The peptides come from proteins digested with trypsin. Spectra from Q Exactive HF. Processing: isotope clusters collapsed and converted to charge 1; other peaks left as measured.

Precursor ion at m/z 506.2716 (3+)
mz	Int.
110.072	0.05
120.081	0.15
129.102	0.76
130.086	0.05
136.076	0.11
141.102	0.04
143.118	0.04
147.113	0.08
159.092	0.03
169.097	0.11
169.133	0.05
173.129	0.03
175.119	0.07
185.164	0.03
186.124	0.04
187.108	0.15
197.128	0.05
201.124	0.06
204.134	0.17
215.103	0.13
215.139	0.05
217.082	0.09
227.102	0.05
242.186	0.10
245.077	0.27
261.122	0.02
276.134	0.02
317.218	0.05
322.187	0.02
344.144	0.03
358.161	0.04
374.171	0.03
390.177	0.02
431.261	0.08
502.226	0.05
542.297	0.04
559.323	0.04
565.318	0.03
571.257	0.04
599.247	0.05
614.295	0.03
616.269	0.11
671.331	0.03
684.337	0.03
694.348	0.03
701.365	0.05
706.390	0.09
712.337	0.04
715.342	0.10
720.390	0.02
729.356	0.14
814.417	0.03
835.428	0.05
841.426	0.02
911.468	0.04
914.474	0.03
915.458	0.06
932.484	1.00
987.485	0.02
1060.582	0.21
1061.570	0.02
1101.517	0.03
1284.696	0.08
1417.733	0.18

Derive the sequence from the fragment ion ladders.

For precursor m/z 506.2716 and charge 3+: neutral mass 1515.793 Da.

y series, C-terminal residue first, counted from water plus a proton (19.018):
y1 147.113: +128.095 = K
y2 204.134: +57.021 = G
y3 317.218: +113.084 = L/I
y4 431.261: +114.043 = N
y5 559.323: +128.062 = Q
y6 706.390: +147.067 = F
y7 835.428: +129.038 = E
y8 932.484: +97.056 = P
y9 1060.582: +128.098 = K
y? 1417.733: +357.151 = a gap of unknown composition
Interval from the last y ion to the full peptide (MH+): 99.07 = V

b series read N-terminus first; origin at a proton (1.007):
b2 215.103: +214.096 = a gap that may be D + V (this step gives no order)
b3 344.144: +129.041 = E

Across the two ladders, b 215.103 to the complement of y 1417.733: 115.03 = D
Across the two ladders, b 344.144 to the complement of y 1060.582: 113.08 = L/I

VDELKPEFQNIGK matches; calculated mass 1515.793 Da. Note that the steps do not separate L from I.

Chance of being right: 0.99
Annotation:
147.113,y1
204.134,y2
317.218,y3
431.261,y4
559.323,y5
706.390,y6
835.428,y7
932.484,y8
1060.582,y9
1417.733,y12
215.103,b2
344.144,b3
129.102,y1-H2O
130.086,y1-NH3
186.124,y2-H2O
542.297,y5-NH3
914.474,y8-H2O
915.458,y8-NH3
1284.696,y11-H2O
187.108,a2
217.082,DE-CO internal
227.102,PE internal
242.186,LK internal
245.077,DE internal
276.134,FQ internal
358.161,DEL internal
374.171,PEF internal
390.177,FQN internal
616.269,PEFQN internal
729.356,PEFQNI internal
120.081,Imm-F